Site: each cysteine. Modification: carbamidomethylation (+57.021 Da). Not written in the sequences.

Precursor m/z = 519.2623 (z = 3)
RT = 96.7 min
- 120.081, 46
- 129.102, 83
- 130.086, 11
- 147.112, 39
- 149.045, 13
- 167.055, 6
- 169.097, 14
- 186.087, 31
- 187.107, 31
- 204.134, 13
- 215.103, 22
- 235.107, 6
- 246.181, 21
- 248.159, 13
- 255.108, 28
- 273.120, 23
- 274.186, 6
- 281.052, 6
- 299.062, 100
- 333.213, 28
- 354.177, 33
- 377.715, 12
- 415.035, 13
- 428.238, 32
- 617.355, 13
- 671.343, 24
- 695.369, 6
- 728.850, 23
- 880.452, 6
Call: VDFADKNAGYNLTK
Reliability: 90%
Next best: none in contention
Molecular formula: C69H106N18O23 | Calculated mass: 1554.7678 Da | Precursor error: -1.8 ppm | Intensity explained: 44% | Bond coverage: 6 of 13 | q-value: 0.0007 | Source protein: Uncharacterized protein (PP_2294, Q88KJ6) | Position in protein: 104-117 | Organism: Pseudomonas putida | Residues whose order the peaks leave open: F3-K6, N7-A8, G9-L12
Peak assignments:
Imm-F	120.081
y1-H2O	129.102
y1-NH3	130.086
y1	147.112
a2	187.107
b2	215.103
y2	248.159
y12^2	671.343
y6	695.369
y13^2	728.850
y8	880.452

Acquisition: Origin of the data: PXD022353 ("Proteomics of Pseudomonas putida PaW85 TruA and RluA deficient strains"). The material is from Pseudomonas putida KT2440. Sample details: strain: PaW85 (KT2440 isogenic); material: whole cells; genotype: wild type; medium: M9 glucose + casamino acids; time: mid-log phase. The peptides result from digestion with trypsin. Instrument | LTQ Orbitrap XL.